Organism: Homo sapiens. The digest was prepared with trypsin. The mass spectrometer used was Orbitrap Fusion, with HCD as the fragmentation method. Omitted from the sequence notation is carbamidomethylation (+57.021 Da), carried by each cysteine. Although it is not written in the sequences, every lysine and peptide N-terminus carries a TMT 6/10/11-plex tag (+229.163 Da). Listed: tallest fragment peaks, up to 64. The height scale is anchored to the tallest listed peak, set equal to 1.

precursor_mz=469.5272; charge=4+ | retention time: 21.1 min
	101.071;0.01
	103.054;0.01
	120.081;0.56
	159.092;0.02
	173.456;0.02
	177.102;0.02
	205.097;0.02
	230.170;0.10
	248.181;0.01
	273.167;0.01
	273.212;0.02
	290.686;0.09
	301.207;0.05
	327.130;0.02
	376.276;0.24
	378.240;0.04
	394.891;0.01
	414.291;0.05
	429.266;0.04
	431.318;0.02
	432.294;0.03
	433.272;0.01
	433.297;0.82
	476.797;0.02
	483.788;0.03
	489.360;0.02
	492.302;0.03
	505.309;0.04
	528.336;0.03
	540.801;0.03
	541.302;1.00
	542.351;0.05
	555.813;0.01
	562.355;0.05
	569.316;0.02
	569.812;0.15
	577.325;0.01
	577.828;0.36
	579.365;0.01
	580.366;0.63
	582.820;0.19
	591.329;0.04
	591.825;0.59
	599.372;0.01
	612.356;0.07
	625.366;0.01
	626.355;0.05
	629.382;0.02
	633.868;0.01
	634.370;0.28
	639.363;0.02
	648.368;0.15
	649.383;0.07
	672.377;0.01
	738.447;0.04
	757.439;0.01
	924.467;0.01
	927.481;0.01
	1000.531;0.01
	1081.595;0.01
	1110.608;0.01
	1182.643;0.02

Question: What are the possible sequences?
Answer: {"AQVARPGGDTIFGK": "almost certain"}

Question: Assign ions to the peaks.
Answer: b9^2 541.302, y2 433.297, y3 580.366, b10^2 591.825, immonium F 120.081, y1 376.276, b10-18^2 582.820, b11^2 648.368, whole tag 230.170, y3^2 290.686, y3-18 562.355, b1 301.207, b5-17 738.447, b2 429.266, b5^2 378.240, b8^2 483.788, b3 528.336, int(PGGD) 327.130, int(FG) 205.097, b10 1182.643, b11-18^2 639.363, a1 273.212, int(FG-28) 177.102, b4 599.372, immonium Q 101.071, b9 1081.595

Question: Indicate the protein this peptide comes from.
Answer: Adenosine 5'-monophosphoramidase HINT1 (HINT1, P49773), residues 8 to 21.

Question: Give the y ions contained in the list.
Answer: y1, y2 and y3.

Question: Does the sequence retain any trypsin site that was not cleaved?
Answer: None present.

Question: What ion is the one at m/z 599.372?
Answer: m/z 599.372 is assigned as b4, that is, the first 4 residues (AQVA), charge 1+.